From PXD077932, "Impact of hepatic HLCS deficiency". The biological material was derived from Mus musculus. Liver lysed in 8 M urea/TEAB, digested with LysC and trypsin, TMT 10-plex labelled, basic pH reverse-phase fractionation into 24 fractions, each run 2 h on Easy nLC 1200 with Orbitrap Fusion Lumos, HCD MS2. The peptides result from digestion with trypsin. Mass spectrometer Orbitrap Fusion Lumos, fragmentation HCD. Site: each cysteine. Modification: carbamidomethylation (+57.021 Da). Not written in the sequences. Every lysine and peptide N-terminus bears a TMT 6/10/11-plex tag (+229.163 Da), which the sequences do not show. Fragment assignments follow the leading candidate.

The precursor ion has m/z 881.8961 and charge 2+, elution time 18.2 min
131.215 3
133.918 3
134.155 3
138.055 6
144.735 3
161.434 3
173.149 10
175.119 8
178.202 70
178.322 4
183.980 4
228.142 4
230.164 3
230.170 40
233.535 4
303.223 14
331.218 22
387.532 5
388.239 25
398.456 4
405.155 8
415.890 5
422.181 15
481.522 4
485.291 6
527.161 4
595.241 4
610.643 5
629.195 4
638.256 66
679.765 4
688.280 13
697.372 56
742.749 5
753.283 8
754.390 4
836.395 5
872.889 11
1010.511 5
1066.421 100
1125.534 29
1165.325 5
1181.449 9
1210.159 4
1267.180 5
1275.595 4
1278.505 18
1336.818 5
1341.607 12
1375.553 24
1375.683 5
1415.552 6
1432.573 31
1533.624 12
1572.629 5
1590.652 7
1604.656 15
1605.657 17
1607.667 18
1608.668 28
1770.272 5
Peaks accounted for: 175.119 = y1 +R, 422.181 = y3 +CS, 638.256 = y5 +SE, 753.283 = y6 +D, 1066.421 = y9 +GQQ, 1181.449 = y10 +D, 1278.505 = y11 +P, 1375.553 = y12 +P, 688.280 = y12(2+), 1432.573 = y13 +G, 331.218 = b1 +T, 388.239 = b2 +G, 485.291 = b3 +P, 697.372 = b5 +PD, 754.390 = b6 +G, 1010.511 = b8 +QQ, 1125.534 = b9 +D, 1341.607 = b11 +SE, 405.155 = y3-17, 679.765 = y12-17(2+), 1415.552 = y13-17, 303.223 = a1, 872.889 = prec-18(2+), 230.170 = tag ion
What it could be:
#1 TGPPDGQQDSECSR [very strong, 99%]
Calculated monoisotopic mass: 1761.7791 Da; Precursor mass error: -0.8 ppm; Backbone bonds with an ion: 10 of 13; From protein: Gamma-taxilin (Txlng, Q8BHN1); Protein's organism: Mus musculus; Neutral mass: 1761.778 Da; Order not fixed by the main ion series: S10-E11, C12-S13